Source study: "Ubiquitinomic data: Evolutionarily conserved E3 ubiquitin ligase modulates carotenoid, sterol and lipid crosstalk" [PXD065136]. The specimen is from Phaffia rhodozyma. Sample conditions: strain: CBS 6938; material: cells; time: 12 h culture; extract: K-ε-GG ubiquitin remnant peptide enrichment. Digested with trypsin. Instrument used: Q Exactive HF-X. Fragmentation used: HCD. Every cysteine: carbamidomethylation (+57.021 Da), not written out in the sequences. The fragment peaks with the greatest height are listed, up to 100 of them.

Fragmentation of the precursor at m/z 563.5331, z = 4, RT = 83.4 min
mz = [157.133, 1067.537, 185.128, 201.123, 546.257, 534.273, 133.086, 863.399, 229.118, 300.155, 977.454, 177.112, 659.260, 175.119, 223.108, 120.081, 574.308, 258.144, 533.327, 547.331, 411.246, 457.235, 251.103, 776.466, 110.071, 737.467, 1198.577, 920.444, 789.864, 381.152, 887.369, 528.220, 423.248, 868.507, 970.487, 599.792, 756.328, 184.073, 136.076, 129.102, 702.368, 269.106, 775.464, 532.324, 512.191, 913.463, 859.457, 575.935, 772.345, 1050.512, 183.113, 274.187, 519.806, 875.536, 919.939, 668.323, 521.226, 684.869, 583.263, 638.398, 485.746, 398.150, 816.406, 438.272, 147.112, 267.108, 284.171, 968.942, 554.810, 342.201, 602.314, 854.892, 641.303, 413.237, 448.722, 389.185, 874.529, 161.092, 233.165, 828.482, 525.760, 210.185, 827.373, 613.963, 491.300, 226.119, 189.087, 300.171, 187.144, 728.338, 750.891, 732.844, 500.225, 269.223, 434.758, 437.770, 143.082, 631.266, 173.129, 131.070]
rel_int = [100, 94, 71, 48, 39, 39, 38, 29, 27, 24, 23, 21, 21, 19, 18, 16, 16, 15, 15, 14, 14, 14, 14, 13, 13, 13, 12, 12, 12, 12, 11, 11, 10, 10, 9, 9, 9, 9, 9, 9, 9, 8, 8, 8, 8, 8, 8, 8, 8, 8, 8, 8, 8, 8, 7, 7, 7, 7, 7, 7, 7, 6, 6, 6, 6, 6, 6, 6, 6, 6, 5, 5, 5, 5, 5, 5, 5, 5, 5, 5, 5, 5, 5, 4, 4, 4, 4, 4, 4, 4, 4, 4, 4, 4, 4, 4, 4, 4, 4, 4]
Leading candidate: IALDIFNEHMPGPNQYHVR
Confidence in the match: 0.99
Mods: none
Molecular formula: C101H151N29O28S
Mass error: +1.3 ppm
Explained intensity: 61%
Bond coverage: 17 of 18
Order taken from the database: I1-A2
Annotated peaks:
110.07 → H immonium
120.08 → F immonium
136.08 → Y immonium
157.13 → a2
175.12 → y1
185.13 → b2
201.12 → internal LD-CO
229.12 → internal LD
267.11 → internal EH
269.11 → internal HM
274.19 → y2
300.16 → internal ALD
342.20 → internal LDI
381.15 → internal NEH
398.15 → internal EHM
411.25 → y3
413.24 → b4
448.72 → y7-NH3²⁺
457.24 → y7²⁺
485.75 → y8²⁺
512.19 → internal NEHM
525.76 → y9-NH3²⁺
528.22 → internal FNEH
534.27 → y9²⁺
574.31 → y4
575.94 → y14³⁺
599.79 → y10²⁺
668.32 → y11²⁺
702.37 → y5
732.84 → y12²⁺
789.86 → y13²⁺
816.41 → y6
854.89 → y14-NH3²⁺
863.40 → y14²⁺
913.46 → y7
919.94 → y15²⁺
920.44 → y15²⁺ iso1
968.94 → y16-NH3²⁺
970.49 → y8
977.45 → y16²⁺
1050.51 → y9-NH3
1067.54 → y9
1198.58 → y10